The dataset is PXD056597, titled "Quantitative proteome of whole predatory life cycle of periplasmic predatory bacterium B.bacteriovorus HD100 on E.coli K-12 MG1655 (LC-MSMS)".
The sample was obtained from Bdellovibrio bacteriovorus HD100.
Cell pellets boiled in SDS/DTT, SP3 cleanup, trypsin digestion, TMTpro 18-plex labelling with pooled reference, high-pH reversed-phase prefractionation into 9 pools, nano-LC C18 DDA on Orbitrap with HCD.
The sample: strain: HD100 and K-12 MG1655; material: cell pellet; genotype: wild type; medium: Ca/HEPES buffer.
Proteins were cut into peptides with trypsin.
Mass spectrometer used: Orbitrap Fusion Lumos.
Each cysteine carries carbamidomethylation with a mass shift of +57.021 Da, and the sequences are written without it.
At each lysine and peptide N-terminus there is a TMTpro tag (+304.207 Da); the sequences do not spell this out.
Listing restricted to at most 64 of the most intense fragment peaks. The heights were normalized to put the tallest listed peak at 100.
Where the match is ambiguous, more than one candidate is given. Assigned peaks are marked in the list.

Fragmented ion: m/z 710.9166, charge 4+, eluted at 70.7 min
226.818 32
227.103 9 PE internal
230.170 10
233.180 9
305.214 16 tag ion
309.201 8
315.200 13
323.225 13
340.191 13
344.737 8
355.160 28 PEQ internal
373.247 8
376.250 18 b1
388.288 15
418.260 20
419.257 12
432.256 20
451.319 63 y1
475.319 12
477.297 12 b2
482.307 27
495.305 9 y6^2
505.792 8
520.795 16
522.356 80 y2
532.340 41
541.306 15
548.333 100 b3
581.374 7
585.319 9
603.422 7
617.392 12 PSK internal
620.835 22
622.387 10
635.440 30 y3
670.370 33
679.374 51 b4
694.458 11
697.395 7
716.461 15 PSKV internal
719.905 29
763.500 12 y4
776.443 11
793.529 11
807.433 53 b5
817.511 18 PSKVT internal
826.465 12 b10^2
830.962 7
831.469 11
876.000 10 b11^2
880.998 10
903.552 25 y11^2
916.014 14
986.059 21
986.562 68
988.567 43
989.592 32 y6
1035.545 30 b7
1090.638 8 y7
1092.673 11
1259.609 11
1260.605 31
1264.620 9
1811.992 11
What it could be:
- ATAMQIDPSKVTPEQLAK: 0.99
Modified residues: only the fixed ones
Molecular formula: C107[13C]21H217N25[15N]6O37S
Cleavages seen: 13 of 17
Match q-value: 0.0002
Protein match: Probable lipoprotein (lemA, Q6MNN7)
Location: 77-94
Protein's organism: Bdellovibrio bacteriovorus
Order not fixed by the main ion series: I6-D7, P8-K10, P13-E14